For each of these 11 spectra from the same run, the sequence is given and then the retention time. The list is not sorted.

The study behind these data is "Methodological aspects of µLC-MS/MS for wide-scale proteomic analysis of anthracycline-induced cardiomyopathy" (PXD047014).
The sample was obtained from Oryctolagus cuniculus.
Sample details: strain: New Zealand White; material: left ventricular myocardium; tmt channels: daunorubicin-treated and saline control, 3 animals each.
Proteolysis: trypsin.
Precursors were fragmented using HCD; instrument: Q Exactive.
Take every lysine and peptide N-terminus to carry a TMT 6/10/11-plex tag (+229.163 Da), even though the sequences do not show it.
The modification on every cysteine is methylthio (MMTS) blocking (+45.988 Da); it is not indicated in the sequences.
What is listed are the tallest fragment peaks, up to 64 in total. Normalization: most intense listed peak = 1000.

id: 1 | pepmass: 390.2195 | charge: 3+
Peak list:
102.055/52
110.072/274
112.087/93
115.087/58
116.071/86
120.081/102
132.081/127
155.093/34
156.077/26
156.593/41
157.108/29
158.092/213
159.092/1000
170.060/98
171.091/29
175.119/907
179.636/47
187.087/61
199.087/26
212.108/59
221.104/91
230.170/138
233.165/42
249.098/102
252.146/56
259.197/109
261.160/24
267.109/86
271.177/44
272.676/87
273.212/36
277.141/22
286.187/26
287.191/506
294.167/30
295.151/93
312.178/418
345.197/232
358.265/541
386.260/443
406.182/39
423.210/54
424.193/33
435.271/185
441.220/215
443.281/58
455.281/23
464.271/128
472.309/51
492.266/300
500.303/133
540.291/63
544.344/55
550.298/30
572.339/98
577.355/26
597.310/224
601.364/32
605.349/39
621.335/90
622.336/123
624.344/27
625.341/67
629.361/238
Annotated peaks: 175.119 y1 +R, 312.178 y2 +H, 156.593 y2++, 441.220 y3 +E, 540.291 y4 +V, 597.310 y5 +G, 287.191 b1 +G, 386.260 b2 +V, 572.339 b3 +W, 629.361 b4 +G, 157.108 y1-H2O, 158.092 y1-NH3, 294.167 y2-H2O, 295.151 y2-NH3, 423.210 y3-H2O, 424.193 y3-NH3, 212.108 y3-H2O++, 259.197 a1, 358.265 a2, 544.344 a3, 601.364 a4, 249.098 int(EH-H2O), 267.109 int(EH), 102.055 immonium E, 110.072 immonium H, 112.087 immonium R-NH3, 159.092 immonium W, 230.170 whole tag
Top hit: GVWGVEHR, 99%
Eluted at 93.5 min

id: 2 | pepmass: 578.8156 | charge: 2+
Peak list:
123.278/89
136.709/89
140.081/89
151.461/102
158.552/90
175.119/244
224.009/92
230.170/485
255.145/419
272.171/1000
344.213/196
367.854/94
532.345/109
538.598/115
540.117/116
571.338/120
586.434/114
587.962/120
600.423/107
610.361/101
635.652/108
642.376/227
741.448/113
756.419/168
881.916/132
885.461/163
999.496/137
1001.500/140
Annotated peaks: 175.119 y1 +R, 272.171 y2 +P, 344.213 b1 +N, 571.338 b3 +LN, 642.376 b4 +A, 756.419 b5 +N, 885.461 b6 +E, 255.145 y2-NH3, 230.170 whole tag
Top hit: NLNANEPR, 90%
Eluted at 69.0 min

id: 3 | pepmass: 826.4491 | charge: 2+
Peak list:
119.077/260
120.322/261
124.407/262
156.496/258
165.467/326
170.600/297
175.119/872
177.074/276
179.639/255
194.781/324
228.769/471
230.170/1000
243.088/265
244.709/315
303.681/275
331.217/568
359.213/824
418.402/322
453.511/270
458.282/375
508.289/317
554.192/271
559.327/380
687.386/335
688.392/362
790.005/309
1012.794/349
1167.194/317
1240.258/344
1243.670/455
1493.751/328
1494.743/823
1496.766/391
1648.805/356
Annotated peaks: 175.119 y1 +R, 508.289 y4 +VAY, 359.213 b1 +E, 458.282 b2 +V, 559.327 b3 +T, 687.386 b4 +Q, 1243.670 b9, 331.217 a1, 230.170 whole tag
Top hit: EVTQLQSEVAYR, 99%
Eluted at 139.5 min

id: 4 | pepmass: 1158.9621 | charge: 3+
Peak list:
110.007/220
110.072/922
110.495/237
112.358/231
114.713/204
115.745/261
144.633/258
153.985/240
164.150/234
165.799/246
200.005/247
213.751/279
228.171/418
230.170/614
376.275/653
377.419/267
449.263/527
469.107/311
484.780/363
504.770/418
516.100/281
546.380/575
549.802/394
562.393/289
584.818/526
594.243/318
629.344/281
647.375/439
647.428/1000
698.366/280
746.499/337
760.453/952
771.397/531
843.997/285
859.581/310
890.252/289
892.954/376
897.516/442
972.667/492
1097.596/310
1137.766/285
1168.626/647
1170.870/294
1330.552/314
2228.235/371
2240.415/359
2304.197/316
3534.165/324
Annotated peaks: 376.275 y1 +K, 546.380 y3 +GI, 647.428 y4 +T, 746.499 y5 +V, 859.581 y6 +L, 972.667 y7 +I, 647.375 b4, 760.453 b5 +I, 897.516 b6 +H, 449.263 b6++, 484.780 b7++ +A, 1097.596 b8 +E, 1168.626 b9 +A, 584.818 b9++, 771.397 b12++ +PEF, 110.072 immonium H, 230.170 whole tag
Top hit: QFAAIHAEAPEFIEM(ox)SVEQEILVTGIK, 99%
Eluted at 248.8 min

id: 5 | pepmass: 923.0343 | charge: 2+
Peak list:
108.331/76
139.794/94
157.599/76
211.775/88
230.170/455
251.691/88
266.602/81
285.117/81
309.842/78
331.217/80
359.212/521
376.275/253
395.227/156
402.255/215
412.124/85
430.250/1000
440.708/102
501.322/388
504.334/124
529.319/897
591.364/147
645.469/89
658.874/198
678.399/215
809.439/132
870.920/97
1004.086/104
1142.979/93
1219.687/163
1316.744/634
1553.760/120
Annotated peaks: 376.275 y1 +K, 504.334 y2 +Q, 591.364 y3 +S, 678.399 y4 +S, 809.439 y5 +M, 1219.687 y9, 1316.744 y10 +P, 658.874 y10++, 359.212 b1 +E, 430.250 b2 +A, 529.319 b3 +V, 331.217 a1, 402.255 a2, 501.322 a3, 395.227 int(PPSI), 230.170 whole tag
Top hit: EAVPPSIIMSSQK, 99%
Eluted at 174.9 min

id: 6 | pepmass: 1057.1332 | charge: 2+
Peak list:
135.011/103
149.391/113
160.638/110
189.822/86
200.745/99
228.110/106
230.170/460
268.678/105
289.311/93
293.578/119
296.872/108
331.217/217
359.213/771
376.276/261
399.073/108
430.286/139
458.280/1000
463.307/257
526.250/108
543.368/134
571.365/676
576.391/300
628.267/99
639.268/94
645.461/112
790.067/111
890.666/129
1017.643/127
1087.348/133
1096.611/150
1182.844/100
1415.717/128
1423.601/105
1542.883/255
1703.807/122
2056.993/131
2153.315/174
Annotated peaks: 376.276 y1 +K, 463.307 y2 +S, 576.391 y3 +L, 1017.643 y7, 1542.883 y12, 359.213 b1 +E, 458.280 b2 +V, 571.365 b3 +L, 1096.611 b8, 331.217 a1, 430.286 a2, 543.368 a3, 526.250 int(PLAED), 230.170 whole tag
Top hit: EVLPLAEDITNILSK, 99%
Eluted at 253.7 min

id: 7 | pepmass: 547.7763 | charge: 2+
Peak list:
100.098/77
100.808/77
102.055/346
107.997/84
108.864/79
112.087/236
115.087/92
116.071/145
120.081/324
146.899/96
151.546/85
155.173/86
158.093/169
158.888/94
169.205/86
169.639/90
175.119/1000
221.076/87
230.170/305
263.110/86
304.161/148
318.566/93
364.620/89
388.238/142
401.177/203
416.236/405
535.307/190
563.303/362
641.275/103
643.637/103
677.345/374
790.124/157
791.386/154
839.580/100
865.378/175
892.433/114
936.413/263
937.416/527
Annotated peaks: 175.119 y1 +R, 304.161 y2 +E, 416.236 b2 +GE, 563.303 b3 +F, 677.345 b4 +N, 791.386 b5 +N, 158.093 y1-NH3, 401.177 y3-NH3, 388.238 a2, 535.307 a3, 102.055 immonium E, 112.087 immonium R-NH3, 120.081 immonium F, 230.170 whole tag
Top hit: GEFNNER, 90%
Eluted at 51.1 min

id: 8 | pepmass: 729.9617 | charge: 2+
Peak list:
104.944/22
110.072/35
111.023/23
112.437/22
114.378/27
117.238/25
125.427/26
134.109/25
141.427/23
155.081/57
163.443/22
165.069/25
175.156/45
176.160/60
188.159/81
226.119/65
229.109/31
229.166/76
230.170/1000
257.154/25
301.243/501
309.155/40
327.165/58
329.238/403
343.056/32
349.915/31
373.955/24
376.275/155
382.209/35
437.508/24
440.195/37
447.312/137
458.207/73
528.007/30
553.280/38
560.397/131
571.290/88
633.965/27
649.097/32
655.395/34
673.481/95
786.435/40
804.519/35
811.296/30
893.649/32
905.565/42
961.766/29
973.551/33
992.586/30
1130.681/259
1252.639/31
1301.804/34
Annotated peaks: 376.275 y1 +K, 447.312 y2 +A, 560.397 y3 +L, 673.481 y4 +L, 804.519 y5 +M, 905.565 y6 +T, 1130.681 y9 +PGA, 329.238 b1 +V, 655.395 b5, 786.435 b6 +M, 301.243 a1, 155.081 int(PG), 226.119 int(PGA), 327.165 int(PGAT), 458.207 int(PGATM), 571.290 int(PGATML), 230.170 whole tag
Top hit: VPGATMLLAK, 99%
Eluted at 200.1 min

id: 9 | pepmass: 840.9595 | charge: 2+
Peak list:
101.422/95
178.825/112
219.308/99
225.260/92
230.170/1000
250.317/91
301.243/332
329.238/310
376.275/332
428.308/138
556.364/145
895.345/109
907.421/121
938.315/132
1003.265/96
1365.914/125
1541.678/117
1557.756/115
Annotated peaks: 376.275 y1 +K, 329.238 b1 +V, 428.308 b2 +V, 556.364 b3 +Q, 907.421 b6 +CSD, 301.243 a1, 230.170 whole tag
Top hit: VVQCSDLGLDK, 99%
Eluted at 198.1 min

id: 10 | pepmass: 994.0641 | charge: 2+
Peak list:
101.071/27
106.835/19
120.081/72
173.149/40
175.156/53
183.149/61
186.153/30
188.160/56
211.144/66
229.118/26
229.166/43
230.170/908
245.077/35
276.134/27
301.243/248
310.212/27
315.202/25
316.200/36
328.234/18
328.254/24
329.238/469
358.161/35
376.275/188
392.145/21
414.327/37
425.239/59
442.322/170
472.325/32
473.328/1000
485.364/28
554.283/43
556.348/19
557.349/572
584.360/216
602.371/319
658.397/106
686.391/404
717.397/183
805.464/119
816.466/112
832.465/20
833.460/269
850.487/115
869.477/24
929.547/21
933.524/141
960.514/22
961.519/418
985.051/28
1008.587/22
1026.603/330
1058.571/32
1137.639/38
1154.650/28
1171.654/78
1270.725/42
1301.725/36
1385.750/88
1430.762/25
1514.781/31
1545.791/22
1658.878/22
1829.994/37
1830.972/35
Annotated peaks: 376.275 y1 +K, 473.328 y2 +P, 602.371 y3 +E, 717.397 y4 +D, 816.466 y5 +V, 929.547 y6 +L, 1026.603 y7 +P, 1154.650 y8 +Q, 1301.725 y9 +F, 1430.762 y10 +E, 1545.791 y11 +D, 1658.878 y12 +L, 329.238 b1 +V, 442.322 b2 +L, 557.349 b3 +D, 686.391 b4 +E, 833.460 b5 +F, 961.519 b6 +Q, 1058.571 b7 +P, 1171.654 b8 +L, 1270.725 b9 +V, 1385.750 b10 +D, 1514.781 b11 +E, 584.360 y3-H2O, 1008.587 y7-H2O, 1137.639 y8-NH3, 301.243 a1, 414.327 a2, 658.397 a4, 805.464 a5, 933.524 a6, 985.051 parent-H2O++, 183.149 int(PL-CO), 211.144 int(PL), 229.118 int(LD), 245.077 int(DE), 276.134 int(FQ), 310.212 int(PLV), 358.161 int(LDE), 392.145 int(DEF), 425.239 int(PLVD), 554.283 int(PLVDE), 101.071 immonium Q, 120.081 immonium F, 230.170 whole tag
Top hit: VLDEFQPLVDEPK, 99%
Eluted at 216.9 min

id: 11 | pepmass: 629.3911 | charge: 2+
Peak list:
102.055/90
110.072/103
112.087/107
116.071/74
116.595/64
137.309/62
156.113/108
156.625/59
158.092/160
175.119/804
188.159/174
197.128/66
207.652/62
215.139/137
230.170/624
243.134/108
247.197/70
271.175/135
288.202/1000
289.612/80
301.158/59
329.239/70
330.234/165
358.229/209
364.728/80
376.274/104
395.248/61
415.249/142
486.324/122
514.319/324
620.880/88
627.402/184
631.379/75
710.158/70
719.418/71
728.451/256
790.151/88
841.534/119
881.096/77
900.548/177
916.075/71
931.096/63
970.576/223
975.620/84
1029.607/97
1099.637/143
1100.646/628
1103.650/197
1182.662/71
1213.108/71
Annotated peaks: 175.119 y1 +R, 288.202 y2 +I, 631.379 y5 +TLE, 900.548 y8 +GVL, 358.229 b1 +Q, 415.249 b2 +G, 514.319 b3 +V, 627.402 b4 +L, 728.451 b5 +T, 841.534 b6 +L, 970.576 b7 +E, 158.092 y1-NH3, 271.175 y2-NH3, 330.234 a1, 486.324 a3, 620.880 parent-NH3++, 197.128 int(LT-H2O), 215.139 int(LT), 243.134 int(LE), 102.055 immonium E, 112.087 immonium R-NH3, 230.170 whole tag
Top hit: QGVLTLEIR, 99%
Eluted at 167.2 min